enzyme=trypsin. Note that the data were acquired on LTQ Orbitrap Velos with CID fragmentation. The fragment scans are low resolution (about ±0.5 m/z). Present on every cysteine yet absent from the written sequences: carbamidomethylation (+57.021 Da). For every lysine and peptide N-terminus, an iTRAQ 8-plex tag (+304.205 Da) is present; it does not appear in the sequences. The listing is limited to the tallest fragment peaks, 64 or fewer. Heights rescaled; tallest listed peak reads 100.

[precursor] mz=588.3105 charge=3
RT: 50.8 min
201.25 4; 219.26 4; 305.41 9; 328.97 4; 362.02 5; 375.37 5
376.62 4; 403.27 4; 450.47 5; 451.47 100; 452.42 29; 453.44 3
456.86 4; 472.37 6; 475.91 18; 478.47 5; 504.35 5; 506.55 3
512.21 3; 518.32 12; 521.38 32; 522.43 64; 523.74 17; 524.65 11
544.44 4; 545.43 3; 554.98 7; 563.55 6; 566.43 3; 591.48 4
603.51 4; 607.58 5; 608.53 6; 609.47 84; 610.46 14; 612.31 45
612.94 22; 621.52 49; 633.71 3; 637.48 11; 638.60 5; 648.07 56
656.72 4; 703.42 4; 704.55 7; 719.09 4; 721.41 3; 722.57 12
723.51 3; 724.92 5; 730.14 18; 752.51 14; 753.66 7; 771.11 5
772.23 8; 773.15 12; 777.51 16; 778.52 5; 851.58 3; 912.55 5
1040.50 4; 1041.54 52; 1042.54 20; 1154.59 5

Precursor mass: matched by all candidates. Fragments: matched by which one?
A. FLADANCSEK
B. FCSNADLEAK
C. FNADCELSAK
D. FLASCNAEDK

The answer is C, FNADCELSAK.

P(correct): 99%
Assignments: 305.41 y3^2, 451.47 y1, 456.86 b5^2, 506.55 y6^2, 521.38 b6^2, 522.43 y2, 566.43 b2, 591.48 y3-H2O, 609.47 y3, 610.46 y3 isotope, 612.31 b8-H2O^2, 621.52 b8^2, 637.48 b3, 638.60 b3 isotope, 648.07 b9-H2O^2, 704.55 y4-H2O, 722.57 y4, 723.51 y4 isotope, 752.51 b4, 753.66 b4 isotope, 851.58 y5, 912.55 b5, 1041.54 b6, 1042.54 b6 isotope, 1154.59 b7